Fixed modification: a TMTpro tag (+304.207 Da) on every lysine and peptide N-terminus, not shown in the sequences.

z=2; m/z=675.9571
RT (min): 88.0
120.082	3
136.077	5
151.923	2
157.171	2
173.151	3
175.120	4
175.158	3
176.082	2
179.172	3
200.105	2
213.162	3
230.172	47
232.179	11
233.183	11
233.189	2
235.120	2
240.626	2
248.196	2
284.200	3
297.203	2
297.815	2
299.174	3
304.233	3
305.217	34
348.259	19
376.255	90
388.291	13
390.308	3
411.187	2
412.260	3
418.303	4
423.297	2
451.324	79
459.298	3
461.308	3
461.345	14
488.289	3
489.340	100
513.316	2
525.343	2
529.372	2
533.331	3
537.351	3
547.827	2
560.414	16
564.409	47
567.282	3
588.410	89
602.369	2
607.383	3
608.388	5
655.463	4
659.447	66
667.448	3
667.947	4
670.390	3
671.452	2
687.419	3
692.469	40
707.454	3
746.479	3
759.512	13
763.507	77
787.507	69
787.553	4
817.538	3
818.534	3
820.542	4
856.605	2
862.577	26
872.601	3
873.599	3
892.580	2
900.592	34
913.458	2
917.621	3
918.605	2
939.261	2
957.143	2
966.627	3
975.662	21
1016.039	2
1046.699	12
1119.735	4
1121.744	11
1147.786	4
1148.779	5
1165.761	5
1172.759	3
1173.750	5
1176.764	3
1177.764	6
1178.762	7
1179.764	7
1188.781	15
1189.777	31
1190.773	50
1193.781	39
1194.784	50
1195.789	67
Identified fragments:
y1 +K: 451.324
y2 +L: 564.409
y3 +Q: 692.469
y4 +A: 763.507
y5 +V: 862.577
y6 +L: 975.662
b1 +A: 376.255
b2 +L: 489.340
b3 +V: 588.410
b4 +A: 659.447
b5 +Q: 787.507
b6 +L: 900.592
y4-NH3: 746.479
a1: 348.259
a2: 461.345
a3: 560.414
a5: 759.512
a6: 872.601
parent-NH3^2: 667.448
int. AQ: 200.105
int. LV: 213.162
int. LVA: 284.200
int. VAQ: 299.174
int. LVAQ: 412.260
whole tag: 305.217
parent-NH3^2 iso1: 667.947
Match: ALVAQLK - 99%
Calculated monoisotopic mass: 1349.8892 Da
Precursor error: +7.8 ppm
Share of listed intensity explained: 61%
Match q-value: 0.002
From protein: Adenomatous polyposis coli protein (Apc, Q61315)
Protein positions: 526-532
Measured neutral mass: 1349.900 Da
Order not fixed by the main ion series: none

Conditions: In terms of species, the sample is from Mus musculus. Conditions of this sample: run type: fraction series; material: neocortex; fraction: basic pH fraction 30. For digestion, trypsin was used. Recorded with HCD fragmentation (instrument: Orbitrap Exploris 480).